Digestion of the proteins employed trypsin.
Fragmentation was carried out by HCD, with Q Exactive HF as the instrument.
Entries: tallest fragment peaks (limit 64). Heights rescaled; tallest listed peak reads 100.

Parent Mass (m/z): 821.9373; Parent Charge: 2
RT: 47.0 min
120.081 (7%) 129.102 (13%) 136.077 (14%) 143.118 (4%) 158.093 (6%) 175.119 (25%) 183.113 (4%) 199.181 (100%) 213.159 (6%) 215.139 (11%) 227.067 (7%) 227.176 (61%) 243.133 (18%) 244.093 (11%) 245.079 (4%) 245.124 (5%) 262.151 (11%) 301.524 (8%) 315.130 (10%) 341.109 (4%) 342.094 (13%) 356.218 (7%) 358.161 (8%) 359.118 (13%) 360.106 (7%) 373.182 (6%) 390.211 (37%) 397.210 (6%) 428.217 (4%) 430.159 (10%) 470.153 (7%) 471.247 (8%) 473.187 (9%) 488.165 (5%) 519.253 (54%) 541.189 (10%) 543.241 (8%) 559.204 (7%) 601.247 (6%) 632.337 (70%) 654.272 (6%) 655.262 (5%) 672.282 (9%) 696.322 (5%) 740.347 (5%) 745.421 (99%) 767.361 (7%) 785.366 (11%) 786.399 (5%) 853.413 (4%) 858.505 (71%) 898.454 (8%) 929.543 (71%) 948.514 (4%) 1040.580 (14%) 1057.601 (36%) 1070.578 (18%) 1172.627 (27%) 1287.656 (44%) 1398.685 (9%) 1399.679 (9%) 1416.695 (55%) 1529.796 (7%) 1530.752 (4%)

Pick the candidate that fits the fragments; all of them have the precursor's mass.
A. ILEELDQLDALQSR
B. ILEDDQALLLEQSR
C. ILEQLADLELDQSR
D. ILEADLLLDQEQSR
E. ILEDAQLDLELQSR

The answer is ILEDDQALLLEQSR, option B.

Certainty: secure
Explained peaks:
  158.093 y1-NH3
  175.119 y1
  199.181 a2
  215.139 int(LE-CO)
  227.067 int(ED-H2O)
  227.176 b2
  243.133 int(LE)
  244.093 int(DQ)
  245.079 int(ED)
  245.124 y2-NH3
  262.151 y2
  315.130 int(DQA)
  342.094 int(EDD-H2O)
  356.218 b3
  358.161 int(LED)
  359.118 int(DDQ)
  360.106 int(EDD)
  373.182 y3-NH3
  390.211 y3
  428.217 int(DQAL)
  430.159 int(DDQA)
  471.247 b4
  473.187 int(LEDD)
  488.165 int(EDDQ)
  519.253 y4
  632.337 y5
  696.322 b6-H2O
  745.421 y6
  767.361 b7-H2O
  785.366 b7
  858.505 y7
  898.454 b8
  929.543 y8
  1040.580 y9-NH3
  1057.601 y9
  1172.627 y10
  1287.656 y11
  1398.685 y12-H2O
  1399.679 y12-NH3
  1416.695 y12
  1529.796 y13